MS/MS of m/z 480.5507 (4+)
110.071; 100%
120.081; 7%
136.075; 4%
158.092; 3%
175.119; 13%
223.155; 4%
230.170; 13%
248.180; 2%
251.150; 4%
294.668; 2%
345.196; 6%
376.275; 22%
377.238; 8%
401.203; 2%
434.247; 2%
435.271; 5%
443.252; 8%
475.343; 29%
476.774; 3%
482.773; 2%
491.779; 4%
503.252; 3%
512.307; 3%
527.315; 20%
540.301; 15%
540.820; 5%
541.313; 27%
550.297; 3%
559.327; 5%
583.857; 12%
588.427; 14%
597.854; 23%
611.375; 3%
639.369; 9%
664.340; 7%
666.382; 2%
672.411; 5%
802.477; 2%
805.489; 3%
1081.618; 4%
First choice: [TMT6plex]-DSRPLSPVLHLVK[TMT6plex] (0.99)
Elemental formula: C82[13C]8H153N21[15N]2O22
Error: -1.7 ppm
Matched intensity: 65%
Organism: Mus musculus
Order not shown by the fragments: S2-R3, P4-S6
Marked peaks:
110.071; 100% "imm(H)"
120.081; 7% "unassigned"
136.075; 4% "unassigned"
158.092; 3% "unassigned"
175.119; 13% "unassigned"
223.155; 4% "internal-LH-CO"
230.170; 13% "cleaved tag"
248.180; 2% "unassigned"
251.150; 4% "internal-LH"
294.668; 2% "b3^2"
345.196; 6% "b1"
376.275; 22% "y1"
377.238; 8% "unassigned"
401.203; 2% "unassigned"
434.247; 2% "b6-H2O^2"
435.271; 5% "unassigned"
443.252; 8% "b6^2"
475.343; 29% "y2"
476.774; 3% "unassigned"
482.773; 2% "b7-H2O^2"
491.779; 4% "b7^2"
503.252; 3% "unassigned"
512.307; 3% "unassigned"
527.315; 20% "unassigned"
540.301; 15% "unassigned"
540.820; 5% "unassigned"
541.313; 27% "b8^2"
550.297; 3% "unassigned"
559.327; 5% "unassigned"
583.857; 12% "unassigned"
588.427; 14% "y3"
597.854; 23% "b9^2"
611.375; 3% "unassigned"
639.369; 9% "unassigned"
664.340; 7% "unassigned"
666.382; 2% "b10^2"
672.411; 5% "unassigned"
802.477; 2% "unassigned"
805.489; 3% "unassigned"
1081.618; 4% "b8"
Likely also present: [TMT6plex]-FYVHNDIFR, charge 3, m/z 480.59; its peaks: y1 175.119, y3 435.271, b2 540.301, y4 550.297, b3 639.369, y5 664.340

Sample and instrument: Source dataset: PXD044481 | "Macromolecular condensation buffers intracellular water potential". Sample: Mus musculus. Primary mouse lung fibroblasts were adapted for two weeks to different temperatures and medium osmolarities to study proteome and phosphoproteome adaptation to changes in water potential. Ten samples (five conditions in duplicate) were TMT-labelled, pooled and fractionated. Recorded for this sample: material: primary lung fibroblasts; tmt channels: control, hypoosmotic, hyperosmotic, low temperature, high temperature (duplicates) mixed in one run. Digestion: trypsin. The mass spectrometer used was Q Exactive, with HCD as the fragmentation method.